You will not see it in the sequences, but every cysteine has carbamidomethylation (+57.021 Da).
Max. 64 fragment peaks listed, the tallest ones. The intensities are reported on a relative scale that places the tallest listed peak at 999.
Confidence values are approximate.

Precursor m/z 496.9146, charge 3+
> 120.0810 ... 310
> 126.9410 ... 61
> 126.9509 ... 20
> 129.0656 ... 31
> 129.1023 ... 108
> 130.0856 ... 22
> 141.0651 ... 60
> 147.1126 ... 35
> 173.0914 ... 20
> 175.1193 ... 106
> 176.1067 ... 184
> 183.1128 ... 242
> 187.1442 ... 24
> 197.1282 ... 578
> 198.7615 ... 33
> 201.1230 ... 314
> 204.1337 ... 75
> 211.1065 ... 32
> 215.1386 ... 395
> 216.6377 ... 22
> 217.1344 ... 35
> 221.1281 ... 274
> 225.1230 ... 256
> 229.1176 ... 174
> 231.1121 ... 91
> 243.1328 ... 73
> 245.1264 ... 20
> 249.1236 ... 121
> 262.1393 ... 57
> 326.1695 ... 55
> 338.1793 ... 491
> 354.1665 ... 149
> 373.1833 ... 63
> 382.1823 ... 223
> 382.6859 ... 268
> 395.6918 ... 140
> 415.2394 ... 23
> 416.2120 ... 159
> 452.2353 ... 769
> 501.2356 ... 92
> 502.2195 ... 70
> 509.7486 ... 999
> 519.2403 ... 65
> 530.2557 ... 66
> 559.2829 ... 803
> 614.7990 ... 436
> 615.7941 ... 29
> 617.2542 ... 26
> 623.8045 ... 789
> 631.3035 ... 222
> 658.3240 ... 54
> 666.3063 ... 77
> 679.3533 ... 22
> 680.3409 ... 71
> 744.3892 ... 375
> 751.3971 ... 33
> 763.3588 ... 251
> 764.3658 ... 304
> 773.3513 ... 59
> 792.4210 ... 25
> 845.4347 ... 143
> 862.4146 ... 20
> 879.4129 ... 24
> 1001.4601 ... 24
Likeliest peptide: ELEVDLDNETRR
Match probability: 99%
Modifications: none | Molecular formula: C60H101N19O25 | Mass error: +0.2 ppm | Intensity explained: 56% | Protein: Myosin heavy chain, striated muscle (AWC38_SpisGene5058, A0A2B4SM05) | Observed mass: 1487.722 Da | Residues whose order the peaks leave open: N8-E9, T10-R11
Peaks accounted for:
175.1193	y1
216.6377	y3^2+
338.1793	y5^2+
395.6918	y6^2+
452.2353	y7^2+
509.7486	y8^2+
559.2829	y9^2+
623.8045	y10^2+
680.3409	y11^2+
243.1328	b2
415.2394	y3-17
658.3240	y5-17
773.3513	y6-17
1001.4601	y8-17
501.2356	y8-17^2+
614.7990	y10-18^2+
225.1230	b2-18
354.1665	b3-18
215.1386	a2
201.1230	int(EV-28)
211.1065	int(EV-18)
229.1176	int(EV)
Another precursor seems to contribute: FTLTNPDGK (2+), giving y1 147.1126, y2 204.1337, b2 249.1236, y4 416.2120, y5 530.2557, y6 631.3035, y7 744.3892, y8 845.4347

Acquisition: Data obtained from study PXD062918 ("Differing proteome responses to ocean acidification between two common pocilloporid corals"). The biological source of the sample is Stylophora pistillata. Sample conditions: material: whole body tissue; treatment: seawater pCO2 ~940 ppm; time: 62 days; medium: seawater at 28 C; method: Q Exactive HF, label-free. Cleavage enzyme: trypsin. The method of fragmentation was HCD.